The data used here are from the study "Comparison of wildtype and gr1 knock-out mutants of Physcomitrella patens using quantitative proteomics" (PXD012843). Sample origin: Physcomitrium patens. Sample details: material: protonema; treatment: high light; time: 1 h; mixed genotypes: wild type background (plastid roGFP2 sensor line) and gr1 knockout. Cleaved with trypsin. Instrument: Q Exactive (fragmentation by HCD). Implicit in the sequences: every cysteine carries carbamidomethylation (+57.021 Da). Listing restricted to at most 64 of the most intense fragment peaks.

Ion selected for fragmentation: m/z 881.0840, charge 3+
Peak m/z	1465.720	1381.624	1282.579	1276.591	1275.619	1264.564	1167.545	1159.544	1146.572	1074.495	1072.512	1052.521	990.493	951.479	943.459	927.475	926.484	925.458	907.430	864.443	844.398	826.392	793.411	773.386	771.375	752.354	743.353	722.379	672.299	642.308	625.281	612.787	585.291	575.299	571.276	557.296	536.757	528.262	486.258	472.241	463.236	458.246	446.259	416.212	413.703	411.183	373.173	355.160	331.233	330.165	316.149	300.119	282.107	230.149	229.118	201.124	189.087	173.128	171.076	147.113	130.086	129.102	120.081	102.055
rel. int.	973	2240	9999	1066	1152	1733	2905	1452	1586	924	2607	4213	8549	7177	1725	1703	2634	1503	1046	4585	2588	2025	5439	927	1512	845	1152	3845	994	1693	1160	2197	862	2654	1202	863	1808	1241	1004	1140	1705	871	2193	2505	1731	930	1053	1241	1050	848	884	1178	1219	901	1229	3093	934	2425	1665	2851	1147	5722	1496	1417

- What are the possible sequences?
  1. ATKDPETTVESTVDDTSAAFEDALK (confidence 99%)

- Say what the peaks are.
  102.055 immonium E, 120.081 immonium F, 129.102 y1-H2O, 130.086 y1-NH3, 147.113 y1, 171.076 int(ST-H2O), 173.128 int(TV-CO), 189.087 int(ST), 201.124 int(TV), 229.118 int(VE), 230.149 int(TK), 316.149 int(VES), 330.165 int(TVE), 331.233 y3, 413.703 b8-H2O^2, 416.212 b4, 446.259 y4, 463.236 b9-H2O^2, 472.241 b9^2, 528.262 int(PETTV), 536.757 b10^2, 557.296 y5-H2O, 571.276 b11-H2O^2, 575.299 y5, 625.281 b6-NH3, 642.308 b6, 722.379 y6, 743.353 b7, 793.411 y7, 826.392 b8-H2O, 844.398 b8, 864.443 y8, 925.458 b9-H2O, 943.459 b9, 951.479 y9, 1052.521 y10, 1072.512 b10, 1159.544 b11, 1167.545 y11, 1264.564 y12-H2O, 1276.591 y24-H2O^2, 1282.579 y12, 1381.624 y13